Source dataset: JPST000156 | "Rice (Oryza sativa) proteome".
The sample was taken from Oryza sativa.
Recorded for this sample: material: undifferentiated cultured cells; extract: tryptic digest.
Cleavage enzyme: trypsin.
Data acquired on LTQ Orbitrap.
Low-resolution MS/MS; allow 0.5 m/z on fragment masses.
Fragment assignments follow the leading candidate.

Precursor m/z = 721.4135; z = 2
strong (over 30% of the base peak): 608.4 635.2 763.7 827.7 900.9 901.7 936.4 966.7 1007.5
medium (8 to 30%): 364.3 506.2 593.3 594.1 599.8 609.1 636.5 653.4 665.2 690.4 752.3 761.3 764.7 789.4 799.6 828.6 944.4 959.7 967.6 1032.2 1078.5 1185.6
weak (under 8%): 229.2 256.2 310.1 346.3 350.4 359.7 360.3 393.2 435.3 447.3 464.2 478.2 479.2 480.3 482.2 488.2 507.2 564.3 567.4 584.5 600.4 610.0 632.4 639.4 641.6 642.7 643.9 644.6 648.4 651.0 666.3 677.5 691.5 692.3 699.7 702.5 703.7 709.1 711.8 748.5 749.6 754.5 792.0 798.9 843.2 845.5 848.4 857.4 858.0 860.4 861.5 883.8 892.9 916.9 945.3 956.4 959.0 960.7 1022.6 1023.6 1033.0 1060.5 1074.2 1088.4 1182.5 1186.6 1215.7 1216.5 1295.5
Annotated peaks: 593.3 -> y5, 690.4 -> y6 +P, 789.4 -> y7 +V, 936.4 -> y8 +F, 1007.5 -> y9 +A, 1078.5 -> y10 +A, 1215.7 -> y11 +H, 608.4 -> y11^2+, 364.3 -> b3 +ILH, 435.3 -> b4 +A, 506.2 -> b5 +A, 653.4 -> b6 +F, 752.3 -> b7 +V, 1182.5 -> b11, 1060.5 -> y10-H2O, 488.2 -> b5-H2O, 635.2 -> b6-H2O, 478.2 -> a5, 507.2 -> b5 isotope, 691.5 -> y6 isotope
Candidates:
* ILHAAFVPFGEIK (99%)
PTMs: none; Explained intensity: 34%; Bond coverage: 8 of 12; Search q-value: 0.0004; Species: Oryza sativa; Measured neutral mass: 1440.812 Da; Residues the ladder does not order: F9-E11, I12-K13